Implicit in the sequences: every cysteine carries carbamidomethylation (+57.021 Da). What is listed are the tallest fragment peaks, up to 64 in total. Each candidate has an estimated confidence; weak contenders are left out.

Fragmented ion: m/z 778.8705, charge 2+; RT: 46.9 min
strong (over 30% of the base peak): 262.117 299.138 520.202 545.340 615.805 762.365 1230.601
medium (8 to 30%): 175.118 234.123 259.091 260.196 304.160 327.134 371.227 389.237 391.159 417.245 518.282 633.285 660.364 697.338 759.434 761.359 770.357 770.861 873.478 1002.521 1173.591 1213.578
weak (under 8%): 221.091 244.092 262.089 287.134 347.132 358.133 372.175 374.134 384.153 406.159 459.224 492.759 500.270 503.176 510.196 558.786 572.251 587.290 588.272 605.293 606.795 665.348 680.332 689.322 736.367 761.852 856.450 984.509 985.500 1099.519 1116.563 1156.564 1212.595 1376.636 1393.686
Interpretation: YYGGNENVDKIER
Conf.: secure
Mods: none
Formula: C67H101N19O24
Share of listed intensity explained: 65%
Cleavages seen: 12 of 12
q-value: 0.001
Precursor neutral mass: 1555.726 Da
Annotation: 175.12: y1, 221.09: int(YG), 244.09: int(NE), 287.13: y2-NH3, 299.14: a2, 304.16: y2, 327.13: b2, 358.13: int(NEN), 371.23: int(KIE), 384.15: b3, 417.25: y3, 492.76: y8-H2O²⁺, 545.34: y4, 558.79: y9²⁺, 587.29: y10²⁺, 606.80: y11-H2O²⁺, 615.81: y11²⁺, 660.36: y5, 697.34: y12²⁺, 759.43: y6, 770.36: prec-NH3²⁺, 770.86: prec-NH3²⁺+i, 856.45: y7-NH3, 873.48: y7, 984.51: y8-H2O, 985.50: y8-NH3, 1002.52: y8, 1116.56: y9, 1156.56: y10-NH3, 1173.59: y10, 1212.60: y11-H2O, 1213.58: y11-NH3, 1230.60: y11, 1376.64: y12-NH3

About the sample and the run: The digest was prepared with trypsin. Analysis was carried out on Q Exactive.